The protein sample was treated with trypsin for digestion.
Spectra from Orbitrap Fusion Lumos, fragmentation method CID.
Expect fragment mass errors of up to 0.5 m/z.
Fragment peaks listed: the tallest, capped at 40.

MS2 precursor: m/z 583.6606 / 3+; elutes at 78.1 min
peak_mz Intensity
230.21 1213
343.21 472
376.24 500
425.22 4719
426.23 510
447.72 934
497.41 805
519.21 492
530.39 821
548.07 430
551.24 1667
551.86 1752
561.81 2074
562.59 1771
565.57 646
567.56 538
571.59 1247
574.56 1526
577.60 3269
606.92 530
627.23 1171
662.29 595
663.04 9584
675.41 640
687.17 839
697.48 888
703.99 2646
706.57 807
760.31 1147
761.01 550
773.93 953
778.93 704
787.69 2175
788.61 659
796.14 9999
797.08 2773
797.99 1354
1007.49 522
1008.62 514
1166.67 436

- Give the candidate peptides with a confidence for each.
  [TMT6plex]-IGHK[TMT6plex]VESDSYR (prob. 99%)

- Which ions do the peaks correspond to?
  y3 +SYR (425.22), y5 +SD (627.23), y8^2 +K[TMT6plex]VE (606.92), y9^2 +H (675.41), y10^2 +G (703.99), b1 +[TMT6plex]-I (343.21), b4^2 +GHK[TMT6plex] (447.72), b5^2 +V (497.41), b6^2 +E (561.81), b8^2 +SD (663.04), b9^2 +S (706.57), b10^2 +Y (787.69), b3-18 (519.21), b9-18^2 (697.48), b10-18^2 (778.93), p-18^3 (577.60), y3 M+1 (426.23)

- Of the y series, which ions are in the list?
  y3, y5, y8, y9 and y10.

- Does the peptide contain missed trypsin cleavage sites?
  1, C-terminal to K4.